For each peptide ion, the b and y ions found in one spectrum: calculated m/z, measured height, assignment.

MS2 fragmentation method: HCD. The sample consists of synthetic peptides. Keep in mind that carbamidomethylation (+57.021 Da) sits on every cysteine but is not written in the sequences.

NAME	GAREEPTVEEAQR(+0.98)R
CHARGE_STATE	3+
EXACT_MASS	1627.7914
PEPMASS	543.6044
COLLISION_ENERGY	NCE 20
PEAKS
- 175.119=150 [y1]
- 230.635=40 [y3 2+]
- 266.154=110 [y4 2+]
- 285.167=10 [b3]
- 320.656=70 [b6 2+]
- 330.675=120 [y5 2+]
- 332.204=210 [y2]
- 371.180=370 [b7 2+]
- 395.196=330 [y6 2+]
- 414.210=10 [b4]
- 420.714=790 [b8 2+]
- 444.730=290 [y7 2+]
- 460.263=590 [y3]
- 485.235=1000 [b9 2+]
- 531.300=830 [y4]
- 543.781=300 [y9 2+]
- 549.757=870 [b10 2+]
- 585.275=350 [b11 2+]
- 640.305=30 [b6]
- 649.305=80 [b12 2+]
- 660.342=780 [y5]
- 727.847=30 [b13 2+]
- 741.353=630 [b7]
- 789.385=830 [y6]
- 840.421=570 [b8]
- 888.453=100 [y7]
- 969.464=190 [b9]
- 989.501=10 [y8]
- 1098.506=60 [b10]
- 1169.543=30 [b11]

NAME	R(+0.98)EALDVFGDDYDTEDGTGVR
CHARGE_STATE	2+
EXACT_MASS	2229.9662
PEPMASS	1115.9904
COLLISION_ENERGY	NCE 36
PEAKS
- 175.119=140 [y1]
- 287.135=80 [b2]
- 331.209=60 [y3]
- 358.172=220 [b3]
- 432.257=30 [y4]
- 471.256=40 [b4]
- 489.278=1000 [y5]
- 586.283=40 [b5]
- 604.305=200 [y6]
- 733.348=80 [y7]
- 834.395=480 [y8]
- 949.422=140 [y9]
- 1112.485=280 [y10]
- 1227.512=230 [y11]
- 1342.539=90 [y12]
- 1399.561=500 [y13]
- 1546.629=370 [y14]
- 1645.698=90 [y15]
- 1742.703=10 [b15]
- 1760.725=70 [y16]

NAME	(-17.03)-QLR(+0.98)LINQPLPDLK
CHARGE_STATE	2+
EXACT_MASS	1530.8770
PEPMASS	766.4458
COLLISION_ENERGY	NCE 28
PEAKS
- 147.113=30 [y1]
- 260.197=220 [y2]
- 375.224=60 [y3]
- 382.208=1000 [b3]
- 472.277=960 [y4]
- 495.293=680 [b4]
- 585.361=40 [y5]
- 608.377=150 [b5]
- 682.413=800 [y6]
- 850.478=210 [b7]
- 924.515=940 [y8]
- 1037.599=530 [y9]
- 1150.683=340 [y10]

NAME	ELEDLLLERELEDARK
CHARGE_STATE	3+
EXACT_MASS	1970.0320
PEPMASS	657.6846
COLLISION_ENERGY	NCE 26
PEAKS
- 187.629=10 [y3 2+]
- 243.134=220 [b2]
- 245.143=10 [y4 2+]
- 309.664=20 [y5 2+]
- 366.206=50 [y6 2+]
- 372.177=40 [b3]
- 374.251=210 [y3]
- 487.203=40 [b4]
- 489.278=70 [y4]
- 508.778=130 [y8 2+]
- 556.303=10 [b9 2+]
- 573.299=380 [y9 2+]
- 600.288=50 [b5]
- 618.321=140 [y5]
- 620.825=50 [b10 2+]
- 629.841=1000 [y10 2+]
- 677.367=50 [b11 2+]
- 686.383=950 [y11 2+]
- 713.372=30 [b6]
- 731.405=40 [y6]
- 742.925=310 [y12 2+]
- 800.439=500 [y13 2+]
- 860.447=20 [y7]
- 864.960=720 [y14 2+]
- 912.971=10 [b15 2+]
- 921.502=30 [y15 2+]
- 1111.599=10 [b9]
- 1240.642=10 [b10]

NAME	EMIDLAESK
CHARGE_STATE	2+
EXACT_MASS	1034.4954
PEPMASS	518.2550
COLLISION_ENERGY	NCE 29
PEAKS
- 147.113=40 [y1]
- 234.145=250 [y2]
- 261.090=170 [b2]
- 363.187=100 [y3]
- 388.213=80 [y7 2+]
- 434.225=400 [y4]
- 547.309=340 [y5]
- 662.336=1000 [y6]
- 775.420=570 [y7]
- 906.460=30 [y8]

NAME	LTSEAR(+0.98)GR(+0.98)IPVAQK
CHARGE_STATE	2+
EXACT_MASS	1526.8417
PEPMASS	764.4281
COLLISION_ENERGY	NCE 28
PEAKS
- 147.113=60 [y1]
- 215.139=90 [b2]
- 275.171=80 [y2]
- 346.208=250 [y3]
- 431.214=50 [b4]
- 445.277=20 [y4]
- 502.251=90 [b5]
- 513.806=10 [y9 2+]
- 542.330=1000 [y5]
- 549.325=10 [y10 2+]
- 627.346=50 [b12 2+]
- 655.414=240 [y6]
- 657.362=20 [y12 2+]
- 659.336=40 [b6]
- 812.499=40 [y7]
- 869.520=520 [y8]
- 873.442=30 [b8]
- 986.527=40 [b9]
- 1026.605=90 [y9]
- 1097.643=70 [y10]
- 1253.685=10 [b12]
- 1313.717=40 [y12]

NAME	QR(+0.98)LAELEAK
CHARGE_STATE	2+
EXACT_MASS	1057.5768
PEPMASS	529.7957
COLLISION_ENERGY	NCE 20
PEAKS
- 147.113=100 [y1]
- 218.150=440 [y2]
- 286.151=240 [b2]
- 347.193=290 [y3]
- 387.224=210 [y7 2+]
- 399.235=90 [b3]
- 460.277=650 [y4]
- 465.766=30 [y8 2+]
- 470.272=20 [b4]
- 589.319=720 [y5]
- 599.315=40 [b5]
- 660.356=920 [y6]
- 712.399=20 [b6]
- 773.440=1000 [y7]
- 841.441=90 [b7]
- 912.479=20 [b8]
- 930.525=20 [y8]

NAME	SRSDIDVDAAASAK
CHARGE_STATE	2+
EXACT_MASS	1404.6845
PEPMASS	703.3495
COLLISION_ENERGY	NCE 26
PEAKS
- 147.113=490 [y1]
- 218.150=430 [y2]
- 244.140=110 [b2]
- 305.182=570 [y3]
- 331.172=20 [b3]
- 376.219=350 [y4]
- 444.707=40 [b8 2+]
- 446.199=540 [b4]
- 447.256=120 [y5]
- 480.225=370 [b9 2+]
- 515.744=510 [b10 2+]
- 518.293=890 [y6]
- 551.262=190 [b11 2+]
- 559.283=100 [b5]
- 594.778=160 [b12 2+]
- 630.297=20 [b13 2+]
- 633.320=150 [y7]
- 674.310=1000 [b6]
- 732.389=770 [y8]
- 773.379=170 [b7]
- 847.416=110 [y9]
- 888.406=850 [b8]
- 959.443=200 [b9]
- 960.500=340 [y10]
- 1030.480=320 [b10]
- 1101.517=420 [b11]
- 1188.549=320 [b12]
- 1259.586=550 [b13]

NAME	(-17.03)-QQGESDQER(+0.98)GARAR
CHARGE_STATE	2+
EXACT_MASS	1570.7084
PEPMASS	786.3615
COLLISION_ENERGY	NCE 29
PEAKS
- 175.119=100 [y1]
- 240.098=40 [b2]
- 246.156=90 [y2]
- 297.119=30 [b3]
- 426.162=60 [b4]
- 472.755=1000 [y8 2+]
- 530.316=90 [y5]
- 573.784=300 [y10 2+]
- 666.816=30 [y12 2+]
- 687.401=30 [y6]
- 885.322=40 [b8]
- 1397.604=30 [b13]

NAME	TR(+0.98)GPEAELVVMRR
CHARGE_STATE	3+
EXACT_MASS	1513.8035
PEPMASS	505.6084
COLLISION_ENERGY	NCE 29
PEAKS
- 175.119=10 [y1]
- 259.140=20 [b2]
- 387.244=10 [y6 2+]
- 487.284=30 [y8 2+]
- 551.805=30 [y9 2+]
- 600.332=120 [y10 2+]
- 628.843=1000 [y11 2+]

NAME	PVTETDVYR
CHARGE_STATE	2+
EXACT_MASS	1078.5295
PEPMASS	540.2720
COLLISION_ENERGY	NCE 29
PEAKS
- 175.119=30 [y1]
- 197.128=300 [b2]
- 298.176=60 [b3]
- 427.219=30 [b4]
- 437.251=70 [y3]
- 552.278=40 [y4]
- 643.293=10 [b6]
- 653.325=140 [y5]
- 782.368=140 [y6]
- 883.416=1000 [y7]
- 982.484=190 [y8]

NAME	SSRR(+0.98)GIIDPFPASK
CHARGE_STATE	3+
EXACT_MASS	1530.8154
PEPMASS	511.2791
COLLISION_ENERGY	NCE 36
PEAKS
- 147.113=60 [y1]
- 175.071=50 [b2]
- 201.621=20 [y4 2+]
- 234.145=220 [y2]
- 305.182=80 [y3]
- 323.682=120 [y6 2+]
- 381.195=10 [y7 2+]
- 402.235=1000 [y4]
- 488.258=20 [b4]
- 545.279=90 [b5]
- 549.303=140 [y5]
- 646.356=390 [y6]
- 658.363=270 [b6]
- 761.383=80 [y7]
- 771.447=60 [b7]
- 874.467=20 [y8]
- 886.474=150 [b8]

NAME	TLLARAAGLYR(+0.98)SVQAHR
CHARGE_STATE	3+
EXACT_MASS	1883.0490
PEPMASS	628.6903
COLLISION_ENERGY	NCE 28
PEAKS
- 175.119=170 [y1]
- 215.139=230 [b2]
- 256.140=30 [y4 2+]
- 305.675=50 [y5 2+]
- 312.178=140 [y2]
- 328.223=30 [b3]
- 349.191=270 [y6 2+]
- 383.215=200 [y3]
- 427.733=90 [y7 2+]
- 434.274=30 [b9 2+]
- 509.265=120 [y8 2+]
- 511.274=440 [y4]
- 515.806=80 [b10 2+]
- 594.348=40 [b11 2+]
- 610.342=270 [y5]
- 697.374=1000 [y6]
- 754.457=220 [b8]
- 778.924=160 [y14 2+]
- 835.466=630 [y15 2+]
- 854.459=140 [y7]
- 867.541=720 [b9]
- 1017.522=30 [y8]
- 1030.604=300 [b10]

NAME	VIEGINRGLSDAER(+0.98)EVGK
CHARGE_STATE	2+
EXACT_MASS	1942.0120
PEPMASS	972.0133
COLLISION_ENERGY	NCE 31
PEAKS
- 147.113=190 [y1]
- 204.134=880 [y2]
- 213.160=190 [b2]
- 303.203=740 [y3]
- 342.202=80 [b3]
- 399.224=100 [b4]
- 432.245=1000 [y4]
- 512.308=30 [b5]
- 577.812=30 [b11 2+]
- 589.330=120 [y5]
- 613.330=40 [b12 2+]
- 677.852=150 [b13 2+]
- 718.373=30 [y6]
- 756.394=100 [b14 2+]
- 782.452=160 [b7]
- 789.410=150 [y7]
- 801.416=160 [y15 2+]
- 820.916=100 [b15 2+]
- 839.473=70 [b8]
- 865.937=80 [y16 2+]
- 922.479=30 [y17 2+]
- 952.557=330 [b9]
- 991.469=30 [y9]
- 1039.589=140 [b10]
- 1154.616=710 [b11]
- 1225.654=250 [b12]
- 1354.696=430 [b13]
- 1511.781=100 [b14]
- 1640.824=120 [b15]
- 1739.892=70 [b16]